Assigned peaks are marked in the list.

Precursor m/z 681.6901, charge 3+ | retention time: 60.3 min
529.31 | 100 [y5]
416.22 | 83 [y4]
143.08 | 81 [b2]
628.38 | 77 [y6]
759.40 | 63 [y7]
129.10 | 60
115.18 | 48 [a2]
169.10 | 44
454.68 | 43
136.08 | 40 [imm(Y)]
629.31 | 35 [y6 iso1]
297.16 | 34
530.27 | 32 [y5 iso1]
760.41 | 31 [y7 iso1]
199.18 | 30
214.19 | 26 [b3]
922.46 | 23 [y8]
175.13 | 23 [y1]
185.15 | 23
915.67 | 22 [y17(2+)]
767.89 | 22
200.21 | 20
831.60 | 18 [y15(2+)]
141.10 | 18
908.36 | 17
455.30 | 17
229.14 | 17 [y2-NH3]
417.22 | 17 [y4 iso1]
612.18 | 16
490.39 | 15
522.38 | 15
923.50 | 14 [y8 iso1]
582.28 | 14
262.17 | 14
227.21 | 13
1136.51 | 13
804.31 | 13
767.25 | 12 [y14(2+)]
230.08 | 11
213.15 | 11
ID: AAAPAKPMGPNDYMVIGLAR
Certainty: 99%
Molecular formula: C90H147N25O25S2
Calculated mass: 2042.0441 Da
Share of listed intensity explained: 62%
Bond coverage: 10 of 19
Neutral mass: 2042.048 Da
Order taken from the database: P4-A5, P7-D12, G17-A19

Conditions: Proteolysis: trypsin. Spectra were acquired on Orbitrap Fusion Lumos. Fragment masses are of low resolution, good to about 0.5 m/z.